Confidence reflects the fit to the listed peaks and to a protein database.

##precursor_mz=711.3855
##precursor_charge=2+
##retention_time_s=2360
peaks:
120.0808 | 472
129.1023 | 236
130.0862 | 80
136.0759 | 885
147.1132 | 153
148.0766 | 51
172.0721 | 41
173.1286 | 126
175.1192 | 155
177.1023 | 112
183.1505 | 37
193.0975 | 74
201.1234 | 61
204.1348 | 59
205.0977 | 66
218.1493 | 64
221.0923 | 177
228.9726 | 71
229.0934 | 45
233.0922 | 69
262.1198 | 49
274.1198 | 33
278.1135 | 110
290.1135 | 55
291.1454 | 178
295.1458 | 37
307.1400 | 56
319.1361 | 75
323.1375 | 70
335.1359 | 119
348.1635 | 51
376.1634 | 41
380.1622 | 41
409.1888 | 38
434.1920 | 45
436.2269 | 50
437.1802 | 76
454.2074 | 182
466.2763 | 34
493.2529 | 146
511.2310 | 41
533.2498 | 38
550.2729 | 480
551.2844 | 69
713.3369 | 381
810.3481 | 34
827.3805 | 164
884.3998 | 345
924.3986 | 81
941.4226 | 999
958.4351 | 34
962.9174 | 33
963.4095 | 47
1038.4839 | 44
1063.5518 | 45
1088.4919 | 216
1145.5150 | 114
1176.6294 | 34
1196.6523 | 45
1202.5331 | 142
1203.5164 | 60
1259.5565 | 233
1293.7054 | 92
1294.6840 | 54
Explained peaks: -
Peptide: unknown

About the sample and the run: Conditions of this sample: organism: Metallosphaera javensis; material: whole cells; treatment: none (host monoculture). The proteins had been digested by trypsin. Fragmentation by HCD; spectra measured on Orbitrap Exploris 480.